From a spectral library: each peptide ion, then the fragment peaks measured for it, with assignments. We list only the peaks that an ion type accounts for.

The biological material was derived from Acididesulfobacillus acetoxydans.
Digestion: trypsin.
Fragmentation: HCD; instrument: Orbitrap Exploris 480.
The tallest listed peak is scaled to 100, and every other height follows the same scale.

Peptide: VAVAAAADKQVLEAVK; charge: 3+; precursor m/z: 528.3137
657.378[100] "y13++",
171.114[98] "b2",
143.118[96] "a2",
706.912[79] "y14++",
742.432[62] "y15++",
129.103[57] "y1-H2O",
621.860[52] "y12++",
586.337[39] "y11++",
147.113[35] "y1",
242.151[24] "internal-AVA",
102.055[22] "immonium E",
1029.595[20] "y9",
1100.635[17] "y10",
1171.660[14] "y11",
214.120[13] "internal-AAA",
270.181[13] "b3",
914.566[13] "y8",
285.156[12] "internal-AAAA",
313.187[12] "internal-AVAA",
786.472[12] "y7",
559.349[12] "y5",
446.262[11] "y4",
130.087[10] "y1-NH3",
429.242[9] "y4-NH3",
550.824[9] "y10++",
246.184[9] "y2",
101.071[8] "immonium Q"
Confidence in the match: firm, 99%

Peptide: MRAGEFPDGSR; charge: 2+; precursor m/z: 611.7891
319.174[100] "y3",
904.404[100] "b8",
935.427[36] "y9",
175.120[35] "y1",
271.126[27] "b2-NH3",
678.321[23] "y6",
104.053[20] "immonium M",
692.323[18] "b6",
545.251[16] "b5",
531.256[16] "y5",
602.788[15] "prec-H2O++",
864.391[12] "y8",
102.056[11] "immonium E",
288.151[10] "b2",
514.228[9] "y5-NH3",
537.756[9] "y10-NH3++",
1048.450[8] "b10",
158.093[8] "y1-NH3",
112.088[7] "immonium R-NH3",
302.148[4] "y3-NH3"
Confidence in the match: firm, 99%